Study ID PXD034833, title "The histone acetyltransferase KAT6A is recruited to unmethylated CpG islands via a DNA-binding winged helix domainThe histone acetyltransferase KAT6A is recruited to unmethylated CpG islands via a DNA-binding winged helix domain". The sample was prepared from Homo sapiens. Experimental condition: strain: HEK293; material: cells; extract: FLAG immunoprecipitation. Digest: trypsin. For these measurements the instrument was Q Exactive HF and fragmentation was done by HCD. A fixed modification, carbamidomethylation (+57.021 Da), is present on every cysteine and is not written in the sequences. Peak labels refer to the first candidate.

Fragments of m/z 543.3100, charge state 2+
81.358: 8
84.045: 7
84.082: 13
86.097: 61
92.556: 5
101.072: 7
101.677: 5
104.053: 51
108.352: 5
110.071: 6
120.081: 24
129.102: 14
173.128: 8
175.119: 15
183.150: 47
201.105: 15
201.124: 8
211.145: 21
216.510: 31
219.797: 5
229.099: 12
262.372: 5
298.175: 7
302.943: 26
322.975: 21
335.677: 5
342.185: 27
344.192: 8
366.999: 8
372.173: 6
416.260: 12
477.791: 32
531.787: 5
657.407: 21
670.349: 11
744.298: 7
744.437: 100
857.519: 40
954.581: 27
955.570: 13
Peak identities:
175.12 → y1 +R
416.26 → y3 +QI
657.41 → y5 +LQ
744.44 → y6 +S
857.52 → y7 +I
954.58 → y8 +P
477.79 → y8++
229.10 → b2 +MP
342.19 → b3 +I
670.35 → b6 +SLQ
201.11 → a2
173.13 → internal-IS-CO
183.15 → internal-PI-CO
201.12 → internal-IS
211.15 → internal-PI
298.18 → internal-PIS
84.05 → immonium Q-NH3
86.10 → immonium L/I
101.07 → immonium Q
104.05 → immonium M
Top candidate: MPISLQQIR 0.99
PTMs: none
Calculated monoisotopic mass: 1084.6063 Da
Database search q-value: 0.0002